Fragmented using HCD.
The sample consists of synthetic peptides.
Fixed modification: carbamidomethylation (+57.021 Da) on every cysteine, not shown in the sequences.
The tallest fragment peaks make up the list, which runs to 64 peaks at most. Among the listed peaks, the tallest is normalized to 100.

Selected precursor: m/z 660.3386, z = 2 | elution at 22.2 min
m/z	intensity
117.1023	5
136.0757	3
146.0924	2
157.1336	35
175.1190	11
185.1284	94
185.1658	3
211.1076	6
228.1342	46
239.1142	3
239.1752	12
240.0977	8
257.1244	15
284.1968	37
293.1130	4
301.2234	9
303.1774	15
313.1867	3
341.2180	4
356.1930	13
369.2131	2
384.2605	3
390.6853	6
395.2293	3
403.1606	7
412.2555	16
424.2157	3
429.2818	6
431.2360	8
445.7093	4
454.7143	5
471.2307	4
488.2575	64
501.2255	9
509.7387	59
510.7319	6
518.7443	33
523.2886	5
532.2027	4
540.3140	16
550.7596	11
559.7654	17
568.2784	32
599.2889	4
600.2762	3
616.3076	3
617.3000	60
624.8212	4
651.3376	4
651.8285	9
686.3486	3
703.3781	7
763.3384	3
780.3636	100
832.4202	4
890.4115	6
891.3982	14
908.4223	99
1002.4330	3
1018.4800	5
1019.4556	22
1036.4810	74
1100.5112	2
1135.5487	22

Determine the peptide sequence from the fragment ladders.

The 2+ precursor at m/z 660.3386 corresponds to a neutral mass of 1318.663 Da.

Series: y; read from: C-terminus; start: water plus a proton (19.018):
y1 175.1190: +156.1012 = R
y2 303.1774: +128.0584 = Q
y3 431.2360: +128.0586 = Q
y4 488.2575: +57.0215 = G
y5 617.3000: +129.0425 = E
y6 780.3636: +163.0636 = Y
y7 908.4223: +128.0587 = Q
y8 1036.4810: +128.0587 = Q
y9 1135.5487: +99.0677 = V
Whole peptide (MH+) minus the last y ion: 184.12 = a gap that fits A + L/I (order open)

b series | from N-terminus | start H+ (1.007):
b2 185.1284: +184.1211 = a gap that fits A + L/I (order open)
b3 284.1968: +99.0684 = V
b4 412.2555: +128.0587 = Q
b5 540.3140: +128.0585 = Q
b6 703.3781: +163.0641 = Y
b7 832.4202: +129.0421 = E

From these steps alone: {184.1211}VQQYEGQQR.

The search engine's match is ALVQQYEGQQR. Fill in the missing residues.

- AL: calculated 184.121, observed 184.1211
Total: 1318.663 Da calculated, 1318.663 Da from the precursor.

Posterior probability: 99%
Marked peaks: 780.3636 -> y_6+, 908.4223 -> y_7+, 185.1284 -> b_2+, 1036.4810 -> y_8+, 488.2575 -> y_4+, 617.3000 -> y_5+, 509.7387 -> y_8-H2O++, 228.1342 -> int. VQ, 284.1968 -> b_3+, 157.1336 -> a_2+, 518.7443 -> y_8++, 568.2784 -> y_9++, 1019.4556 -> y_8-NH3+, 1135.5487 -> y_9+, 559.7654 -> y_9-NH3++, 540.3140 -> b_5+, 412.2555 -> b_4+, 303.1774 -> y_2+, 257.1244 -> int. QQ, 891.3982 -> y_7-NH3+, 356.1930 -> int. VQQ, 175.1190 -> y_1+, 651.8285 -> precursor-NH3++, 431.2360 -> y_3+, 703.3781 -> b_6+, 890.4115 -> y_7-H2O+, 390.6853 -> y_6++, 523.2886 -> b_5-NH3+, 454.7143 -> y_7++, 445.7093 -> y_7-H2O++, 293.1130 -> int. YE, 471.2307 -> y_4-NH3+, 832.4202 -> b_7+, 341.2180 -> int. LVQ, 624.8212 -> y_10++, 651.3376 -> precursor-H2O++, 599.2889 -> y_5-H2O+, 136.0757 -> imm(Y), 384.2605 -> a_4+, 763.3384 -> y_6-NH3+, 616.3076 -> y_10-NH3++, 395.2293 -> b_4-NH3+, 686.3486 -> b_6-NH3+, 600.2762 -> y_5-NH3+